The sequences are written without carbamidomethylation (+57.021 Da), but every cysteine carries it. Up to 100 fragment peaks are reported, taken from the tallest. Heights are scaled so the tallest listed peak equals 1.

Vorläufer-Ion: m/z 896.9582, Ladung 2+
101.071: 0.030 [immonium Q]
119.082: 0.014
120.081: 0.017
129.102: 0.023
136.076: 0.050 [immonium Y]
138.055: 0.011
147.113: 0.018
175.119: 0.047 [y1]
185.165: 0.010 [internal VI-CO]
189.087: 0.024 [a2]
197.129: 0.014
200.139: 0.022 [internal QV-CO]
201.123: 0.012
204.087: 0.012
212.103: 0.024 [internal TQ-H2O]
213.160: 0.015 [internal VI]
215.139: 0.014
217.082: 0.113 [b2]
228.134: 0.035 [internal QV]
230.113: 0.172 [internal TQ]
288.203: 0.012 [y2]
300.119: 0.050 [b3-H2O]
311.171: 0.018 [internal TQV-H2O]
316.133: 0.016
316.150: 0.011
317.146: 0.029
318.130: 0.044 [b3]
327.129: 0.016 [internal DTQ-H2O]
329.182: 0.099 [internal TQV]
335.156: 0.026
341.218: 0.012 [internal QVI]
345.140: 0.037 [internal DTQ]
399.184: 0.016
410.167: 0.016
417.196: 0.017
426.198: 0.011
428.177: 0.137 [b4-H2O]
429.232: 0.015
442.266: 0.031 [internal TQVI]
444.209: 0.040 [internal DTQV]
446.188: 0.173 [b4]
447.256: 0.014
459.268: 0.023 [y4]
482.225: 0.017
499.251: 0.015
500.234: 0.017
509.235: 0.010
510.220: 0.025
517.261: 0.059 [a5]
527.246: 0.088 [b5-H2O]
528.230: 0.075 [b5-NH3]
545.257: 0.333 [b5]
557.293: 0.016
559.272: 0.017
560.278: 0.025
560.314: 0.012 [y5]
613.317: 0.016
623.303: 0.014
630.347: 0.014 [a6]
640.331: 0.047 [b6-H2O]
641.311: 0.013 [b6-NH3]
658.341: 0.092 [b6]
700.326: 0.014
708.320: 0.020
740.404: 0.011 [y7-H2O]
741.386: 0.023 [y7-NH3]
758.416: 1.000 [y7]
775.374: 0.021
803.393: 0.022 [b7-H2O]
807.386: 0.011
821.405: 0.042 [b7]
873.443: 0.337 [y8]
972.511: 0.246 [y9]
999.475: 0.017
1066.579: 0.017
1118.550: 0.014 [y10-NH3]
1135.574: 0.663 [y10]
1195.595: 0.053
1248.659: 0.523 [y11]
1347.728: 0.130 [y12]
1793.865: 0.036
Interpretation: TDTQVIYVDPTTGNLR
Conf.: 99%
Other possibilities: nothing close
Error: +0.9 ppm
Backbone bonds with an ion: 12 of 15
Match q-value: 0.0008
Measured neutral mass: 1791.902 Da
Residues the ladder does not order: T1-D2, P10-T11, G13-N14

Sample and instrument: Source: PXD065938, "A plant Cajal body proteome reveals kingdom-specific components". Sample species: Nicotiana benthamiana. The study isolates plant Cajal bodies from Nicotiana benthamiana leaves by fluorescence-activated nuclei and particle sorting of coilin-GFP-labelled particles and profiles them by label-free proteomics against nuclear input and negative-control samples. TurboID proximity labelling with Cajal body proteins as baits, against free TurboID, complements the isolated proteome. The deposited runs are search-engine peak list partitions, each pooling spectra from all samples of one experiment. Sample details: material: leaf; extract: streptavidin-enriched biotinylated proteins; treatment: biotin labelling; method: Q Exactive HF, top7; pooled peak list. The proteins had been digested by trypsin. Where isotope peaks gave a fragment's charge, it was converted to its singly charged m/z.